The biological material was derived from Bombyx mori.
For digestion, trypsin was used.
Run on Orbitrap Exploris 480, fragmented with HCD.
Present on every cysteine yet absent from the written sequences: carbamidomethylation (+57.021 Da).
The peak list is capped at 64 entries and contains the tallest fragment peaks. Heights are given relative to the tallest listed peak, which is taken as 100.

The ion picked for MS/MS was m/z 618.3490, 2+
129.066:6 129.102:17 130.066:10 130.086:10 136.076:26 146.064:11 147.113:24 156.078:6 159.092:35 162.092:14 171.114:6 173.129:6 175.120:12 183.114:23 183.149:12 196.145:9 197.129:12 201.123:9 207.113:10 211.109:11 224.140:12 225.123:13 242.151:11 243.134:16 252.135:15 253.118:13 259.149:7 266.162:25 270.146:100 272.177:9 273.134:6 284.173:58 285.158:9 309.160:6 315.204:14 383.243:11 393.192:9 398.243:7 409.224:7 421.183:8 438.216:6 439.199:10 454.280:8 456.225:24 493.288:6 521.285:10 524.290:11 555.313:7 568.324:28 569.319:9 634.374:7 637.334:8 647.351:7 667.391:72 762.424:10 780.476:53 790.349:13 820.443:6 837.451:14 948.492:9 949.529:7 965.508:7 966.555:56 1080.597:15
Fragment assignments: 147.113: y1+, 284.173: y2+, 383.243: y3+, 454.280: y4+, 568.324: y5+, 667.391: y6+, 780.476: y7+, 966.555: y8+, 1080.597: y9+, 270.146: b2+, 456.225: b3+, 129.102: y1-H2O+, 130.086: y1-NH3+, 266.162: y2-H2O+, 949.529: y8-NH3+, 252.135: b2-H2O+, 253.118: b2-NH3+, 438.216: b3-H2O+, 439.199: b3-NH3+, 242.151: a2+, 171.114: int(AV), 285.158: int(VNA), 398.243: int(IVNA), 159.092: W immonium
Top hit: (+42.01)-INWIVNAVHK
Estimated probability: 50%
Alternative assignments: something else [50%]
Precursor neutral mass: 1234.683 Da